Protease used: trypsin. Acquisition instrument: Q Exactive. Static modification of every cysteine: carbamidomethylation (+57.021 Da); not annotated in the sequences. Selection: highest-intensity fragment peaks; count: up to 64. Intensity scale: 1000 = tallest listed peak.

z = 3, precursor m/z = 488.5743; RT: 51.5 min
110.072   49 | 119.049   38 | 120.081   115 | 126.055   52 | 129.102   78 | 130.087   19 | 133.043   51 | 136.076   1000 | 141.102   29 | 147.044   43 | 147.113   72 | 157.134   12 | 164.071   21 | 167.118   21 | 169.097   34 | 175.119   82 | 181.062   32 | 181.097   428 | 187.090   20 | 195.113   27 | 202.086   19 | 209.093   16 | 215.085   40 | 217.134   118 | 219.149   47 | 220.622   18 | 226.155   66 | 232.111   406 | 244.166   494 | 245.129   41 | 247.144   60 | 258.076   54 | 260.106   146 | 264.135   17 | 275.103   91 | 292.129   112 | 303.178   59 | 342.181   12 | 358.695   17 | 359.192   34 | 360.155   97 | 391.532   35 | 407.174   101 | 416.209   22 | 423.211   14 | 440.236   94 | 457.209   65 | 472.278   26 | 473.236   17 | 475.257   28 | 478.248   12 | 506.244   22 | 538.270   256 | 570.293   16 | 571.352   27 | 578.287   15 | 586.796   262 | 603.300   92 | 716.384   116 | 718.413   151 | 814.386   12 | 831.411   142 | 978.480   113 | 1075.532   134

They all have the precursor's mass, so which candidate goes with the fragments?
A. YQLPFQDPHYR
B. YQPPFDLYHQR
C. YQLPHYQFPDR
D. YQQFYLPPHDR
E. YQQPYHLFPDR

B fits best. For the b and y ions, the match counts are 3 for A, 14 for B, 3 for C, 3 for D and 3 for E.

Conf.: very strong, 99%
Ions assigned: 110.072: immonium H, 120.081: immonium F, 136.076: immonium Y, 167.118: internal-PP-CO, 175.119: y(1), 195.113: internal-PP, 217.134: internal-PF-CO, 220.622: y(3)^2, 245.129: internal-PF, 264.135: a(2), 275.103: b(2)-NH3, 292.129: b(2), 303.178: y(2), 342.181: internal-PPF, 358.695: y(5)^2, 360.155: internal-PFD, 391.532: y(9)^3, 416.209: y(6)^2, 423.211: y(3)-NH3, 440.236: y(3), 457.209: internal-PPFD, 473.236: internal-PFDL, 538.270: y(8)^2, 570.293: internal-PPFDL, 578.287: y(9)-NH3^2, 586.796: y(9)^2, 603.300: y(4), 716.384: y(5), 814.386: y(6)-NH3, 831.411: y(6), 978.480: y(7), 1075.532: y(8)
Probable co-eluting peptide: CVFVIDPK, charge 2, m/z 489.26; its peaks: 147.113: y(1), 244.166: y(2), 260.106: b(2), 359.192: y(3), 407.174: b(3), 472.278: y(4), 506.244: b(4), 718.413: y(6)